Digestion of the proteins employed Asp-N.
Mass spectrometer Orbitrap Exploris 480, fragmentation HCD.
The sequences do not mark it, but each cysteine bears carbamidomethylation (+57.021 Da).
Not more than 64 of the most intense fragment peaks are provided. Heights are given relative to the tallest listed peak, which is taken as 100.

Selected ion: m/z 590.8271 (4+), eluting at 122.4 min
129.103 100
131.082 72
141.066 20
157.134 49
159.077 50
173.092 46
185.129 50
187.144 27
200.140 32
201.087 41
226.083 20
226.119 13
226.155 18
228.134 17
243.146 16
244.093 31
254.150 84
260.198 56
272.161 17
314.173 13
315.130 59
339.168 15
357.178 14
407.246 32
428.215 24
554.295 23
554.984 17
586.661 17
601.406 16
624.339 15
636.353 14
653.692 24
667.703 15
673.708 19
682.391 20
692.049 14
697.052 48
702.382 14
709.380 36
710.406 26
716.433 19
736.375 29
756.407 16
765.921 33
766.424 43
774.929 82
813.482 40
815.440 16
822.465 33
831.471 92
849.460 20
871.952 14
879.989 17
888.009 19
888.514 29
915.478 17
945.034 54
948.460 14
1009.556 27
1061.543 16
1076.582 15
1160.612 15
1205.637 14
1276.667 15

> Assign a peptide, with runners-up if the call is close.
GTLAENLLEALREHPDVNKKI
Confidence: secure, 99%

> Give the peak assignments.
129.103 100 unassigned
131.082 72 a2
141.066 20 b2-H2O
157.134 49 int. LA-CO
159.077 50 b2
173.092 46 int. AE-CO
185.129 50 int. LA
187.144 27 unassigned
200.140 32 int. NL-CO
201.087 41 int. AE
226.083 20 int. EN-H2O
226.119 13 unassigned
226.155 18 unassigned
228.134 17 int. NL
243.146 16 int. NK
244.093 31 int. EN
254.150 84 b3-H2O
260.198 56 y2
272.161 17 b3
314.173 13 int. LAE
315.130 59 int. AEN
339.168 15 int. ENL-H2O
357.178 14 int. ENL
407.246 32 y7++
428.215 24 int. LAEN
554.295 23 int. PDVNK
554.984 17 unassigned
586.661 17 unassigned
601.406 16 y5
624.339 15 unassigned
636.353 14 unassigned
653.692 24 unassigned
667.703 15 unassigned
673.708 19 unassigned
682.391 20 int. PDVNKK
692.049 14 unassigned
697.052 48 y18+++
702.382 14 unassigned
709.380 36 unassigned
710.406 26 y12++
716.433 19 y6
736.375 29 unassigned
756.407 16 unassigned
765.921 33 y13-H2O++
766.424 43 y13-H2O++ isotope
774.929 82 y13++
813.482 40 y7
815.440 16 unassigned
822.465 33 y14-H2O++
831.471 92 y14++
849.460 20 unassigned
871.952 14 unassigned
879.989 17 unassigned
888.009 19 y15++
888.514 29 y15++ isotope
915.478 17 unassigned
945.034 54 y16++
948.460 14 unassigned
1009.556 27 y17++
1061.543 16 unassigned
1076.582 15 unassigned
1160.612 15 unassigned
1205.637 14 unassigned
1276.667 15 unassigned

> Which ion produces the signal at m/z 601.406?
The signal at m/z 601.406 is annotated y5: the last 5 residues (VNKKI), charge 1+.

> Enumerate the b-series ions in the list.
b2 and b3.